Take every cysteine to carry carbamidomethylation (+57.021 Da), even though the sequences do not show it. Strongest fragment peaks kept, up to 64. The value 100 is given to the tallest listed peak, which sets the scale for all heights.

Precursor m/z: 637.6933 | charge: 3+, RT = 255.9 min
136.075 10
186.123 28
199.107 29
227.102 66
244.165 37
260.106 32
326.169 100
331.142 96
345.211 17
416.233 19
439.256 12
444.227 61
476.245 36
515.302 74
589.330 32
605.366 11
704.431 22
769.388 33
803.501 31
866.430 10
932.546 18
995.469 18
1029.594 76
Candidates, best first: {"MQAIPLDIPEVVLFTPK": "99%"}
Mods: none; Explained intensity: 85%; Bond coverage: 11 of 16; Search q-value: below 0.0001; Neutral mass: 1910.058 Da; Residues whose order the peaks leave open: M1-Q2, P5-D7, L13-F14, P16-K17
Assigned peaks: 199.11 = int(TP); 227.10 = int(PE); 244.17 = y(2); 260.11 = b(2); 326.17 = int(PLD); 331.14 = b(3); 345.21 = y(3); 416.23 = a(4); 439.26 = int(IPLD); 444.23 = b(4); 515.30 = y(9)(2+); 605.37 = y(5); 704.43 = y(6); 769.39 = b(7); 803.50 = y(7); 932.55 = y(8); 1029.59 = y(9)

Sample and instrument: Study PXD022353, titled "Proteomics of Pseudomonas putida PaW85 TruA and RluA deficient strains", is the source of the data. The sample was prepared from Pseudomonas putida KT2440. The sample: strain: PaW85 (KT2440 isogenic); material: whole cells; genotype: wild type; medium: M9 glucose + casamino acids; time: mid-log phase. Proteins were digested with trypsin. Tandem mass spectra were obtained on LTQ Orbitrap XL.